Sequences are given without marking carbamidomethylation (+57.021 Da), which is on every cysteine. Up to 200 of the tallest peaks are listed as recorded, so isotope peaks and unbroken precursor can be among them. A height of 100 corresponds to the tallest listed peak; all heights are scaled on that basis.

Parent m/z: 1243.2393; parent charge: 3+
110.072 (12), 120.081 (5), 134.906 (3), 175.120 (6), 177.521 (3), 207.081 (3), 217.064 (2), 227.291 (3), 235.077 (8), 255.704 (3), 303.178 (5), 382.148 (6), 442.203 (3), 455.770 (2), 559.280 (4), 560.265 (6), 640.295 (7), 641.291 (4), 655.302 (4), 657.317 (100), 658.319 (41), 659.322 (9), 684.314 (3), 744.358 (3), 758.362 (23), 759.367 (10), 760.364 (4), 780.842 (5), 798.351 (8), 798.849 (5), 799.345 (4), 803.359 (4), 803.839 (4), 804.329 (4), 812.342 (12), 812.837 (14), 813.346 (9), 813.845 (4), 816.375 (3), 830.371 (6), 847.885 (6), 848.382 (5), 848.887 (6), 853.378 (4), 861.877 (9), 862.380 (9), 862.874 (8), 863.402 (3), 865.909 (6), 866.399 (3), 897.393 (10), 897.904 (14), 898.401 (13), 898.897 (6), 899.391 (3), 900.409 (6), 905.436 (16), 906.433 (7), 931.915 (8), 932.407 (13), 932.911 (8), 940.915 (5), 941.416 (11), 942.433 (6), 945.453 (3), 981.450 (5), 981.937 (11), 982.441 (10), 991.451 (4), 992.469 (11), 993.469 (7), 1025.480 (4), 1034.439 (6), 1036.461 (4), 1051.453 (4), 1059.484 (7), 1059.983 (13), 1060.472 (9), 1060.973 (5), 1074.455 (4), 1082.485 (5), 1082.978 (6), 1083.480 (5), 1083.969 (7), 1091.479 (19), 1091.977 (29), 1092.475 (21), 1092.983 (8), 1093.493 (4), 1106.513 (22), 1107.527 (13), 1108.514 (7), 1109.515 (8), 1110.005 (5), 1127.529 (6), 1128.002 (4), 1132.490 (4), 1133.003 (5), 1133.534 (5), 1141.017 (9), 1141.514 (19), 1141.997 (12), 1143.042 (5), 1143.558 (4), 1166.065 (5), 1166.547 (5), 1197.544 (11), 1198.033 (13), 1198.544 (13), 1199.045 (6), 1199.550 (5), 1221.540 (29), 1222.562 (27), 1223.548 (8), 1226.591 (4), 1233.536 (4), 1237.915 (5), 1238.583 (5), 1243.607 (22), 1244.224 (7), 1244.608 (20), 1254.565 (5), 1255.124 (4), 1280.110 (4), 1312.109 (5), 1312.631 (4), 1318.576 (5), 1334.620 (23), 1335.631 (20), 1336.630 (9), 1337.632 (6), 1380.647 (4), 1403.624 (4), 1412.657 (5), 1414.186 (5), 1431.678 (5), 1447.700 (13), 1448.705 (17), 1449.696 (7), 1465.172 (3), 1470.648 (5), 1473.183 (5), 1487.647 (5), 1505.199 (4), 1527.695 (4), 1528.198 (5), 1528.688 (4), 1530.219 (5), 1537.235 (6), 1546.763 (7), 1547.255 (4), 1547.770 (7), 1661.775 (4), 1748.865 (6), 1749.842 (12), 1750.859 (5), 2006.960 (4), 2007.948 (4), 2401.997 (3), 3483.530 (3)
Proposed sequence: M[Oxidation]SFSSNLNHYGMTHVASVSDVLLDNSFTPPCQR, high
Formula: C159H243N45O53S3
Theoretical neutral mass: 3726.6865 Da
Matched intensity: 58%
Protein: Acetyl-CoA carboxylase 1 (ACACA, Q13085)
Protein's organism: Homo sapiens
Precursor neutral mass: 3726.696 Da
Identified fragments:
- y1 +R, 175.12
- y2 +Q, 303.18
- y4 +PC, 560.27
- y5 +P, 657.32
- y6 +T, 758.36
- y7 +F, 905.44
- y8 +S, 992.47
- y9 +N, 1106.51
- y10 +D, 1221.54
- y11 +L, 1334.62
- y12 +L, 1447.70
- y13 +V, 1546.76
- y14 +D, 1661.78
- y15 +S, 1748.87
- y26^2+, 1473.18
- b2 +M[Oxidation]S, 235.08
- b3 +F, 382.15
- b8, 897.39
- b9 +H, 1034.44
- b14^2+, 812.34
- b15^2+ +V, 861.88
- b17^2+ +AS, 940.92
- b20^2+ +VSD, 1091.48
- b21^2+ +V, 1141.02
- b22^2+ +L, 1197.54
- y5-17, 640.30
- y15-18^2+, 865.91
- y15-17^2+, 866.40
- b2-18, 217.06
- b14-17^2+, 803.84
- b15-17^2+, 853.38
- b17-18^2+, 931.92
- b17-17^2+, 932.41
- b18-18^2+, 981.45
- b18-17^2+, 981.94
- b20-18^2+, 1082.49
- b21-17^2+, 1132.49
- b26-17^2+, 1403.62
- b28-17^2+, 1527.70
- a2, 207.08
- imm. H, 110.07
- imm. F, 120.08
- y5 isotope, 658.32
- y5 2nd isotope, 659.32
- y6 isotope, 759.37
- y6 2nd isotope, 760.36
- b14^2+ isotope, 812.84
- b15^2+ isotope, 862.38
- b15^2+ 2nd isotope, 862.87
- y7 isotope, 906.43
- b17-17^2+ isotope, 932.91
- b17^2+ isotope, 941.42
- b18-17^2+ isotope, 982.44
- y8 isotope, 993.47
- b20-18^2+ isotope, 1082.98
- b20-18^2+ 2nd isotope, 1083.48
- b20^2+ isotope, 1091.98
- b20^2+ 2nd isotope, 1092.48
- b20^2+ 3rd isotope, 1092.98
- b21^2+ isotope, 1141.51
- y11 isotope, 1335.63
- y11 2nd isotope, 1336.63
- y11 3rd isotope, 1337.63
- y12 isotope, 1448.71
- y12 2nd isotope, 1449.70
- b28-17^2+ isotope, 1528.20
- b28-17^2+ 2nd isotope, 1528.69
- y13 isotope, 1547.77

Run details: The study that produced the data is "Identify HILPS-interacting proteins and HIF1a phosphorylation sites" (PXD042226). The sample was obtained from Homo sapiens. Sample conditions: material: RNA pull-down eluate; treatment: bait: biotinylated antisense HILPS RNA (control). The proteins were cleaved with trypsin. Tandem mass spectra were obtained on Q Exactive by means of HCD fragmentation.